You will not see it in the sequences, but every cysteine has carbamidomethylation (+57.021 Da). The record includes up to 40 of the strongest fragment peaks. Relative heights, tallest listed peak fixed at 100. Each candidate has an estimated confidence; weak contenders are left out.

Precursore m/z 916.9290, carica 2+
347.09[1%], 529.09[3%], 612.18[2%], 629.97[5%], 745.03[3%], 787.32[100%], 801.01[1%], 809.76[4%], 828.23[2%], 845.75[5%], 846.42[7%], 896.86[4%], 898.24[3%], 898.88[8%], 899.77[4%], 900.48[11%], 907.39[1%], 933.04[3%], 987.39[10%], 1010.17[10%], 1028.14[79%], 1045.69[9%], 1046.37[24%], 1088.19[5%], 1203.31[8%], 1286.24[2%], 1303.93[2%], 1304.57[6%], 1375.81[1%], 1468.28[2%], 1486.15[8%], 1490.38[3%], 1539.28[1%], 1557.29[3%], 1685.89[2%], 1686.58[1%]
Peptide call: DVQDATDTSIPEDVAEK
How sure: almost certain, 99%
Modifications: none | Elemental formula: C75H121N19O34 | Precursor error: +6.1 ppm | Bonds covered: 11 of 16 | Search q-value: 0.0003 | Observed mass: 1831.843 Da | Order not shown by the fragments: D1-V2, D4-A5, P11-V14
Explained peaks:
* 347.09 = y3
* 787.32 = y7
* 900.48 = y8
* 987.39 = y9
* 1088.19 = y10
* 1203.31 = y11
* 1304.57 = y12
* 1490.38 = y14
* 809.76 = y15²⁺
* 529.09 = b5
* 629.97 = b6
* 745.03 = b7
* 933.04 = b9
* 1046.37 = b10
* 1557.29 = b15
* 1686.58 = b16
* 828.23 = b8-H2O
* 1028.14 = b10-H2O
* 1468.28 = b14-H2O

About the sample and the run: organism=Akkermansia muciniphila ATCC BAA-835. Sample conditions: strain: Muc T (ATCC BAA-835); material: cells; genotype: wild type; medium: basal medium with 0.5% purified mucin; time: 15 h. The protease here was trypsin. Measured on LTQ Orbitrap (CID). Low-resolution MS/MS; allow 0.5 m/z on fragment masses.